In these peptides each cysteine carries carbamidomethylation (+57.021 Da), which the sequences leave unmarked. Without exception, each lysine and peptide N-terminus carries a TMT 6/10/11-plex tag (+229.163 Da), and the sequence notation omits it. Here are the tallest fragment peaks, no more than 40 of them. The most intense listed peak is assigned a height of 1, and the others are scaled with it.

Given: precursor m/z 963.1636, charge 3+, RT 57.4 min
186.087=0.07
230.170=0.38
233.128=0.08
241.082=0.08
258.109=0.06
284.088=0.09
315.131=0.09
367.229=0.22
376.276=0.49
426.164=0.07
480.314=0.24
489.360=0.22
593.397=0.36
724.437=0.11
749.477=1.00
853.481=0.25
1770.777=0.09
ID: HIIM[Oxidation]EQGQEILQGDEGDPYLK (0.90)
Mods: oxidation on M4
Chemical formula: C121[13C]8H205N29[15N]2O41S
Explained intensity: 80%
Bonds covered: 6 of 20
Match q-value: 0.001
Protein: Cofilin-1 (cfl1, Q6TH32)
Location: 47-67
Protein's organism: Danio rerio
Order not fixed by the main ion series: M4-D17, P18-Y19
What each peak is: {"y4": 749.477, "y1": 376.276, "tag ion": 230.170, "b3": 593.397, "b2": 480.314, "b1": 367.229, "y2": 489.360, "int EQG": 315.131, "int QG": 186.087, "int EQ": 258.109}

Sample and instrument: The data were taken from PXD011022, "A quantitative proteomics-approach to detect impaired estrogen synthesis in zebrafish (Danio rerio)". organism=Danio rerio. Protease for the digest: trypsin. Recorded on Q Exactive.